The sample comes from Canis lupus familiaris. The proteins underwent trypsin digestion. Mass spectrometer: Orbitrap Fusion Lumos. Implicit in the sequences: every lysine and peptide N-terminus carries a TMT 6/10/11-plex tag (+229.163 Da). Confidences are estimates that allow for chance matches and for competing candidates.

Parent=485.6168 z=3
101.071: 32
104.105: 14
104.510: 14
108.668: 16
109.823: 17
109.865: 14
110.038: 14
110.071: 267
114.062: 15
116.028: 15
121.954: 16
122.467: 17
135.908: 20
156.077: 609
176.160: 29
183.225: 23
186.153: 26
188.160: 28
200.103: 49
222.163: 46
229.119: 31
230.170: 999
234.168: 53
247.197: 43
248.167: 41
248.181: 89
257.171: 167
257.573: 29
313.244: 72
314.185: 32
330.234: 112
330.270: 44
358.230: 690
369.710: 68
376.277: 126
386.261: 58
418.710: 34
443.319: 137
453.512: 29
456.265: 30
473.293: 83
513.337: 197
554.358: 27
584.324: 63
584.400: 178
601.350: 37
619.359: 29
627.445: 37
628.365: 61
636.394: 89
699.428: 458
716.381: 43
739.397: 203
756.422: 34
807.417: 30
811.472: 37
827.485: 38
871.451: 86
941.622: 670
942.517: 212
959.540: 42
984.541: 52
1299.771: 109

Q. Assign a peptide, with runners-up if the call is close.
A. QIIDQDKH (confidence 99%)

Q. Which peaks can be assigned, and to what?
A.
- y1+, 156.08
- y2+, 513.34
- y2++, 257.17
- y3+, 628.37
- y4+, 756.42
- y5+, 871.45
- y6+, 984.54
- b1+, 358.23
- b3+, 584.40
- b4+, 699.43
- b5+, 827.49
- b6+, 942.52
- b7+, 1299.77
- y4-NH3+, 739.40
- y4-H2O++, 369.71
- a1+, 330.23
- a2+, 443.32
- int(ID), 229.12
- int(DK), 473.29
- int(QDK), 601.35
- int(DQDK), 716.38
- Q immonium, 101.07
- H immonium, 110.07
- cleaved tag, 230.17